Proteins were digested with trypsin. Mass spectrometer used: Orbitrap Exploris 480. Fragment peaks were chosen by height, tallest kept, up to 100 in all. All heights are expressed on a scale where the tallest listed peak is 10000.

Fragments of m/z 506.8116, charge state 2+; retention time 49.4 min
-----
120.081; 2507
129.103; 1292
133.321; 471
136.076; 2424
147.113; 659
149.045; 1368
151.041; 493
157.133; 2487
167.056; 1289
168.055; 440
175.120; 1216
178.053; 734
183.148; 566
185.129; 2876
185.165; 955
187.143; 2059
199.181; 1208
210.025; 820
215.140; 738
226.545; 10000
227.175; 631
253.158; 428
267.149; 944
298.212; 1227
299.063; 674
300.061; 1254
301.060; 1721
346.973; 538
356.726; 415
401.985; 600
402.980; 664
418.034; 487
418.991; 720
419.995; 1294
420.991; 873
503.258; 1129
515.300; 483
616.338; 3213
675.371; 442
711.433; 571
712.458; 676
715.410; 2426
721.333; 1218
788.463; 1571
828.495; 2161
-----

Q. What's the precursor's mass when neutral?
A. Evaluating 2 × (m/z − 1.00728) gives 1011.609 Da.

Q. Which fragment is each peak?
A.
| m/z | ion |
|---|---|
| 157.133 | a2 |
| 175.120 | y1 |
| 185.129 | b2 |
| 298.212 | b3 |
| 503.258 | y4 |
| 616.338 | y5 |
| 715.410 | y6 |
| 828.495 | y7 |

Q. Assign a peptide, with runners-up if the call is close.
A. ALLVIEQAR
Confidence: near certain

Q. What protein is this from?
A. Uncharacterized protein (FOMPIDRAFT_1164916, S8E5Y8, Fomitopsis schrenkii), residues 332 to 340.